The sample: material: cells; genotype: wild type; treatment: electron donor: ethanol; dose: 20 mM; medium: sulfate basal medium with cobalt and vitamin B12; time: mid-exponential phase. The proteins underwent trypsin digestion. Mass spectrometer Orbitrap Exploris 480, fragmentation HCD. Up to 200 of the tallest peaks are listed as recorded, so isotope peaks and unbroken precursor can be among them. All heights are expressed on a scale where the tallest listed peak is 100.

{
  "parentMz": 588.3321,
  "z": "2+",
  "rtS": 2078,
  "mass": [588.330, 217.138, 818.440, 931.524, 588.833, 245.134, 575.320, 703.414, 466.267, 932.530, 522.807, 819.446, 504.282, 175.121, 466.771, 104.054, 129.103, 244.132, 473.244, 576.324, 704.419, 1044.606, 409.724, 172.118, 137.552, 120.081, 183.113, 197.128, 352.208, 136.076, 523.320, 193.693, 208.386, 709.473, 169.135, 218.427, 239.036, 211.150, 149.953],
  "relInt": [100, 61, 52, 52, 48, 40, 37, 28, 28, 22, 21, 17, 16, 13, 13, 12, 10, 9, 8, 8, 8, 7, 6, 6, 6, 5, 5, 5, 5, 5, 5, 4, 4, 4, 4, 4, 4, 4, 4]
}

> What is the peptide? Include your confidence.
{"MLLDKASLER": "near certain"}

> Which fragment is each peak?
588.330 -> precursor 2+, 217.138 -> a2, 818.440 -> y7, 931.524 -> y8, 588.833 -> precursor 2+ iso1, 245.134 -> b2, 575.320 -> y5, 703.414 -> y6, 466.267 -> y8 2+, 932.530 -> y8 iso1, 522.807 -> y9 2+, 819.446 -> y7 iso1, 504.282 -> y4, 175.121 -> y1, 466.771 -> y8 2+ iso1, 104.054 -> imm(M), 244.132 -> DK internal, 473.244 -> b4, 576.324 -> y5 iso1, 704.419 -> y6 iso1, 1044.606 -> y9, 409.724 -> y7 2+, 352.208 -> y6 2+